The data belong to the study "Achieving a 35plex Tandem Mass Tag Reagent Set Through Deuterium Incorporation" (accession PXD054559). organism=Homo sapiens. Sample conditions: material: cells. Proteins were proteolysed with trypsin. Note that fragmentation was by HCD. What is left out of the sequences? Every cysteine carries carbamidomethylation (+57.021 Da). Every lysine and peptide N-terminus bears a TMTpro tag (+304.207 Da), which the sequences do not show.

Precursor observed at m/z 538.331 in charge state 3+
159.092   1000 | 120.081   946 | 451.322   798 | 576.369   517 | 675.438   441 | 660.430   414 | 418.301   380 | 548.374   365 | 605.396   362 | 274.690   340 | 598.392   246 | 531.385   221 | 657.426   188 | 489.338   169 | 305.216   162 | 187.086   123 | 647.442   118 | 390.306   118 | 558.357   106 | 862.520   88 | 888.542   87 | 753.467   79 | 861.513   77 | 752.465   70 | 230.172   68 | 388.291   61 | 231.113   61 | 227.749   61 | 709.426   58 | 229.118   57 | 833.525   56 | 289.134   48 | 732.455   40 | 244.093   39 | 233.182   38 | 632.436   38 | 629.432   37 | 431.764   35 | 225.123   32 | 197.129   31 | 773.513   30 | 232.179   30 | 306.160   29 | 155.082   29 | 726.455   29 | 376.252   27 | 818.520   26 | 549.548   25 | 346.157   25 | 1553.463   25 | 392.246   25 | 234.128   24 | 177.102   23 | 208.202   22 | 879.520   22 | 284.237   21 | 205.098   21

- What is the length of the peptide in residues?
  9 residues.

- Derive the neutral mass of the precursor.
  Using (m/z − 1.00728) × 3, the mass is 1611.971 Da.

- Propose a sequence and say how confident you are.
    IASVWFGPK, 0.99

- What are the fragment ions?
  Imm-W at 159.092 | Imm-F at 120.081 | y(1) at 451.322 | b(3) at 576.369 | b(4) at 675.438 | b(1) at 418.301 | y(2) at 548.374 | y(3) at 605.396 | y(2)++ at 274.690 | b(4)-H2O at 657.426 | b(2) at 489.338 | whole tag at 305.216 | a(4) at 647.442 | a(1) at 390.306 | b(3)-H2O at 558.357 | b(5) at 861.513 | y(4) at 752.465 | a(5) at 833.525 | internal GP at 155.082 | internal FG-CO at 177.102 | internal FG at 205.098

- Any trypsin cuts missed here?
  None present.

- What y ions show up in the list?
  y1, y2, y3 and y4.